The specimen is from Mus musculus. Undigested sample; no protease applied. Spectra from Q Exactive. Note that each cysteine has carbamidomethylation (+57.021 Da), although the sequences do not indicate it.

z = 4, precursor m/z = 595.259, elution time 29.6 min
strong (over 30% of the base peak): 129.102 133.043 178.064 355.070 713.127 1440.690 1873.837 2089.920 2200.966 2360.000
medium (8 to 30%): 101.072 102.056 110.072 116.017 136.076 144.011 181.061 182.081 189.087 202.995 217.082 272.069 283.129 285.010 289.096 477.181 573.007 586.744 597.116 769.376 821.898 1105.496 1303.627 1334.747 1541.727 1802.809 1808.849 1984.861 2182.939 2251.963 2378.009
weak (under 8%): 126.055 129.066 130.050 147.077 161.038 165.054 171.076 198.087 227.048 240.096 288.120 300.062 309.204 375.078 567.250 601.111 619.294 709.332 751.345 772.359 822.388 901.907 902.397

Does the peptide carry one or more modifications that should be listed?
No modifications to list.

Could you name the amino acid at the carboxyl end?
The residue is tyrosine (Y).

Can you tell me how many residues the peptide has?
Number of residues: 20.

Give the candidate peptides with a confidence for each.
CQSEACTTHTRYNPSKSSTY
Conf.: very high, 99%

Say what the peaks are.
101.072 imm Q
102.056 imm E
110.072 imm H
133.043 a1
136.076 imm Y
171.076 int ST-18
182.081 y1
189.087 int ST
217.082 int SE
272.069 b2-17
283.129 y2
288.120 int SEA
289.096 b2
769.376 y7
821.898 y14^2
901.907 y15^2
1303.627 y11
1440.690 y12
1541.727 y13
1802.809 y15
1873.837 y16
1984.861 y17-18
2089.920 y18
2200.966 y19-17
2378.009 prec

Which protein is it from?
Gastricsin (Pgc, Q9D7R7), residues 107 to 126.

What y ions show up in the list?
y1, y2, y7, y11, y12, y13, y14, y15, y16 and y18.

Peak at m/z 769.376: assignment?
m/z 769.376 = y7; the last 7 residues (PSKSSTY), charge 1+.

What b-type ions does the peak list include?
b2.